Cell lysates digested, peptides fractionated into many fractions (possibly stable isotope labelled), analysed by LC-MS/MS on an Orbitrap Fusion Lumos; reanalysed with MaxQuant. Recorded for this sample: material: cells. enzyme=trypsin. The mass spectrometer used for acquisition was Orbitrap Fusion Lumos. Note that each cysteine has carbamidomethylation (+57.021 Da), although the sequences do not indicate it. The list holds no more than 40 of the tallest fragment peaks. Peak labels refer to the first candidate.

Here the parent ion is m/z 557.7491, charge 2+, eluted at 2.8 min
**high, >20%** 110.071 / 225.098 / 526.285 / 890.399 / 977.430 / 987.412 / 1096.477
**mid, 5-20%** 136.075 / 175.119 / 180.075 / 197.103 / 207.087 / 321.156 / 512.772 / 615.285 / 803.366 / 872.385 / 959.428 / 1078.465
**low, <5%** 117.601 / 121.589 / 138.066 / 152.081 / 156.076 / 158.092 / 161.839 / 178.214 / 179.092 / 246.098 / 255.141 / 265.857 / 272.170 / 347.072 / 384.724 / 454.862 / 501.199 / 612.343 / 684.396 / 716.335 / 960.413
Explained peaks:
m/z 977.430: y9
m/z 110.071: imm(H)
m/z 890.399: y8
m/z 225.098: b2
m/z 803.366: y7
m/z 175.119: y1
m/z 197.103: a2
m/z 872.385: y8-H2O
m/z 615.285: y5
m/z 207.087: b2-H2O
m/z 959.428: y9-H2O
m/z 136.075: imm(Y)
m/z 321.156: y2-NH3
m/z 716.335: y6
m/z 158.092: y1-NH3
Proposed peptide: HSSSTGGYYR
How sure: confident
Calculated mass: 1113.4839 Da